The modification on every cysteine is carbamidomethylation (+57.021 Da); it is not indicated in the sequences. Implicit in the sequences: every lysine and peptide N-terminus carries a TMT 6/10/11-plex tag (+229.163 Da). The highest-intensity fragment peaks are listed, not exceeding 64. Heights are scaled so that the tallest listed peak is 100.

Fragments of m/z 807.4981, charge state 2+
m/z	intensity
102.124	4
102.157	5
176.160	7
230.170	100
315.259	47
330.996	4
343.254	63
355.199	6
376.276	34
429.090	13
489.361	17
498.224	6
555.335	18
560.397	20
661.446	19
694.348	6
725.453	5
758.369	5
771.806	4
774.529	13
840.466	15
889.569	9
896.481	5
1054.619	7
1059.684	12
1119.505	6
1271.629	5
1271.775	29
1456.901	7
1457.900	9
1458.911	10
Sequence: LPDGLDLTALK
Estimated probability: 99%
Alternatives: none
Modifications: only the fixed ones
Formula: C68[13C]8H130N14[15N]2O21
Precursor mass error: +0.7 ppm
Backbone bonds with an ion: 7 of 10
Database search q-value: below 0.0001
From protein: von Willebrand factor A domain containing 5B2 (Vwa5b2, D4A7U5)
Protein positions: 1209-1219
Observed mass: 1612.982 Da
Order taken from the database: P2-D3, G4-D6
Assigned peaks: 376.276 y1, 489.361 y2, 560.397 y3, 661.446 y4, 774.529 y5, 343.254 b1, 555.335 b3, 840.466 b6, 315.259 a1, 498.224 internal PDGLD, 230.170 tag ion

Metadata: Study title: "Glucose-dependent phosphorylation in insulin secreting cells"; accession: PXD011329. The sample originates from Rattus norvegicus. Experimental condition: strain: INS-1E; material: cell lysate; medium: Krebs-Ringer bicarbonate HEPES buffer; multiplexed conditions: high glucose 16.7 mM and low glucose 2.5 mM at 5, 30 and 60 min. Enzyme used for proteolysis: trypsin. Measurements were performed with LTQ Orbitrap Elite as the instrument.